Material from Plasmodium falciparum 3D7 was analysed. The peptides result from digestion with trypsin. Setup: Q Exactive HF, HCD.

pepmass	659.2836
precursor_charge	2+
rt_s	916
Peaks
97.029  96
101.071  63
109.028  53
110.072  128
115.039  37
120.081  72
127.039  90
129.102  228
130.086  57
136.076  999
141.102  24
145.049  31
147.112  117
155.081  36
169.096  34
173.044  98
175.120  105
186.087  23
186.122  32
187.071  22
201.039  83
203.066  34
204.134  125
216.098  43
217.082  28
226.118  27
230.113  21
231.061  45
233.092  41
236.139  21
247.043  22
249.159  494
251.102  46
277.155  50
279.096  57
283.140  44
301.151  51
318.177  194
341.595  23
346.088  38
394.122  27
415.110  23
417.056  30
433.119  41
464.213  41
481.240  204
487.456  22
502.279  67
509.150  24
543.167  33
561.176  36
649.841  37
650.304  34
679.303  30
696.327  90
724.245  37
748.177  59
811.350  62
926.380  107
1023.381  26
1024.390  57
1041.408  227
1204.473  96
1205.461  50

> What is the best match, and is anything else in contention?
- IYDDDSQYNGK: 0.99

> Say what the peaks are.
  101.071 imm Q
  129.102 y1-18
  130.086 y1-17
  136.076 imm Y
  147.112 y1
  186.122 y2-18
  203.066 internal DS
  204.134 y2
  216.098 internal SQ
  231.061 internal DD
  249.159 a2
  251.102 internal YD-28
  277.155 b2
  279.096 internal YD
  301.151 y3-17
  318.177 y3
  346.088 internal DDD
  394.122 internal YDD
  433.119 internal DDDS
  464.213 y4-17
  481.240 y4
  509.150 internal YDDD
  679.303 y6-17
  696.327 y6
  811.350 y7
  926.380 y8
  1024.390 y9-17
  1041.408 y9
  1204.473 y10

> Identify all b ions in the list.
b2.

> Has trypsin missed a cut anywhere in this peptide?
No, none.

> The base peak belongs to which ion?
m/z 136.076: imm Y, the immonium ion of tyrosine.

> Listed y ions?
y1, y2, y3, y4, y6, y7, y8, y9 and y10.